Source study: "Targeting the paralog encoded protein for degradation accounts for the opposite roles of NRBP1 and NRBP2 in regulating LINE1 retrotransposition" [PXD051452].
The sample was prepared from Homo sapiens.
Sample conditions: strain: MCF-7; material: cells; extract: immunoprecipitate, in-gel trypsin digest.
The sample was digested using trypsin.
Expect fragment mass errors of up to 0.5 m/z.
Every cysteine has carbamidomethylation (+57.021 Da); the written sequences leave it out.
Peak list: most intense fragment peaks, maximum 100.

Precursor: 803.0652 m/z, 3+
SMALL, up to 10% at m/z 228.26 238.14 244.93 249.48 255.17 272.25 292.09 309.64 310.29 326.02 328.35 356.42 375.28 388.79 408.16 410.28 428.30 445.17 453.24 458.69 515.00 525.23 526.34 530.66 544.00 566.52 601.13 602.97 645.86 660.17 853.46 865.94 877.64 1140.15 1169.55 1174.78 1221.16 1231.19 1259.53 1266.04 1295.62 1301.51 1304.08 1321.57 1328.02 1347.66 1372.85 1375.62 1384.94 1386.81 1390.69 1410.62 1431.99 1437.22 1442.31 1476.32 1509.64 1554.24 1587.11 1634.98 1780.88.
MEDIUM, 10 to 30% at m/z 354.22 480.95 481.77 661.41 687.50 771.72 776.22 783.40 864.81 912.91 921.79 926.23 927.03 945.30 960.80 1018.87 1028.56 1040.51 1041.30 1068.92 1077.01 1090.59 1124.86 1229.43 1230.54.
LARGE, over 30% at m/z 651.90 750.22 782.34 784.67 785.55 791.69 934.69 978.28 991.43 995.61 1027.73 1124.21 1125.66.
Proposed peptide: (+26)-NNVVINYKDM(ox)NHTNSYGIIR, long shot
Neutral mass: 2406.174 Da
What each peak is:
1174.78 y10+
1321.57 y11+
661.41 y11++
864.81 y14++
921.79 y15++
978.28 y16++
1027.73 y17++
1077.01 y18++
255.17 b2+
354.22 b3+
453.24 b4+
566.52 b5+
544.00 b9++
1347.66 b11+
784.67 b13-H2O++
912.91 y15-NH3++ or y15-H2O++